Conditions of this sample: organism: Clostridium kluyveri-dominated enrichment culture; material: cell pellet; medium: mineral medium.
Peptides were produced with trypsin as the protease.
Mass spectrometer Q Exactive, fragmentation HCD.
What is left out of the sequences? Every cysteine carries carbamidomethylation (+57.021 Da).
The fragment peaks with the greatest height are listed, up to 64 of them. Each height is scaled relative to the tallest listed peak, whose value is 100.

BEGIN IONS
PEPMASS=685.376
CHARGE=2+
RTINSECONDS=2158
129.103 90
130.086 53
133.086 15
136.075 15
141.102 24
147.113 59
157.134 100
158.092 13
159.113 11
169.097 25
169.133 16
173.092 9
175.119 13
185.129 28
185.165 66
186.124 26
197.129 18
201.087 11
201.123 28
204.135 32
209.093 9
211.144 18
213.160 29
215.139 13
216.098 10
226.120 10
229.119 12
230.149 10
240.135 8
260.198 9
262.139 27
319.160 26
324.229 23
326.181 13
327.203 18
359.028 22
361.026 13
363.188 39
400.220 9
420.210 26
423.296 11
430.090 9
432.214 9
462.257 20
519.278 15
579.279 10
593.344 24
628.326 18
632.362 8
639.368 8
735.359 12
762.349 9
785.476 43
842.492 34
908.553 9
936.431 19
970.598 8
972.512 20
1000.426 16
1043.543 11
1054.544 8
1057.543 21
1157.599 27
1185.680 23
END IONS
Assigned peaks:
y1+ +K 147.11
y2+ +L 260.20
y8+ 972.51
y9+ +A 1043.54
y10+ +N 1157.60
b2+ +IV 213.16
b3+ +N 327.20
y1-H2O+ 129.10
y1-NH3+ 130.09
a2+ 185.17
Top hit: IVNANNNQELLK (90%)
Modified residues: none | Chemical formula: C58H100N18O20 | Calculated mass: 1368.7361 Da | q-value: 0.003 | Measured neutral mass: 1368.737 Da | Residues whose order the peaks leave open: I1-V2, N5-L10